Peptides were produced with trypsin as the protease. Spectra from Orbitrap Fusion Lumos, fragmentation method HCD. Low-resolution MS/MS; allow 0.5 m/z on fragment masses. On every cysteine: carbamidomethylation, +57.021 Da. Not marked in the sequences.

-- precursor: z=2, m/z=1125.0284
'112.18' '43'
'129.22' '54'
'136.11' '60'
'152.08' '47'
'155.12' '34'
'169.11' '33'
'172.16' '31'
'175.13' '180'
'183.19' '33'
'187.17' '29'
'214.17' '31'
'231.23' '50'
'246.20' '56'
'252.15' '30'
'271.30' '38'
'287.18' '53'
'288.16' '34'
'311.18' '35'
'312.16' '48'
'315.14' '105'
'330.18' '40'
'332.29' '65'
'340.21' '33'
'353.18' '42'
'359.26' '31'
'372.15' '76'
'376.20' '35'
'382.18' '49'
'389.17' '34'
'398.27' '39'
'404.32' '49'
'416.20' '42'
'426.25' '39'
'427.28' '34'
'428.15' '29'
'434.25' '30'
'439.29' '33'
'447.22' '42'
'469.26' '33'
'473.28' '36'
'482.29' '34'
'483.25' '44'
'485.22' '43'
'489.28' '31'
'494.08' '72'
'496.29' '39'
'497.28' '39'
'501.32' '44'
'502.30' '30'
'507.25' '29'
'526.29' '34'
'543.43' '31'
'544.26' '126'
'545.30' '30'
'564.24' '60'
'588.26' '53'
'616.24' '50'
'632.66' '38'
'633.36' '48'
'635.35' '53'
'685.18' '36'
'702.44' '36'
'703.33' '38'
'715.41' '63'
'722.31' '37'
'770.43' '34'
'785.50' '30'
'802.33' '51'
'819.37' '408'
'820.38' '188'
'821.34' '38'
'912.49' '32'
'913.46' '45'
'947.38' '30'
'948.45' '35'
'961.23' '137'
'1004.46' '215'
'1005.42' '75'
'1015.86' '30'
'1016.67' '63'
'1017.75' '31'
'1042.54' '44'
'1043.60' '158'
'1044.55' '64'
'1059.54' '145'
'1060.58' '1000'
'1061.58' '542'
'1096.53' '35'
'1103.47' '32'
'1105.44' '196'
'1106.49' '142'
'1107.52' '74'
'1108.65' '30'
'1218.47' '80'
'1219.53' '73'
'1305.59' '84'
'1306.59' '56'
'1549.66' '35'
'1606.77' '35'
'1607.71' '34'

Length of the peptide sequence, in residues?
22 residues in total.

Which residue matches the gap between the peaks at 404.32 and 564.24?
It works out to 159.92, which fits cysteine (C) with carbamidomethylation (residue mass 160.03).

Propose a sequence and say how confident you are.
ISQPGCGPFSLTGQPSACGTAR [high]

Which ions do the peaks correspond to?
y1 175.13, y2 246.20, y4 404.32, y5 564.24, y6 635.35, y7 722.31, y8 819.37, y9 947.38, y10 1004.46, y11 1105.44, y12 1218.47, y13 1305.59, y15 1549.66, y16 1606.77, y19^2+ 961.23, b4 426.25, b5 483.25, y3-NH3 330.18, y8-NH3 802.33, y11-H2O^2+ 544.26, y21-H2O^2+ 1059.54, b2-H2O 183.19, b3-H2O 311.18, b3-NH3 312.16, a4 398.27, y8 iso1 820.38, y10 iso1 1005.42, y11 iso1 1106.49, y12 iso1 1219.53, y13 iso1 1306.59, y16 iso1 1607.71

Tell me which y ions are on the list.
y1, y2, y4, y5, y6, y7, y8, y9, y10, y11, y12, y13, y15, y16 and y19.

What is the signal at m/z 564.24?
m/z 564.24 corresponds to y5, i.e. the last 5 residues (CGTAR), charge 1+.

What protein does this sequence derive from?
Periplasmic nitrate reductase (napA, Q8XE47), residues 397 to 418.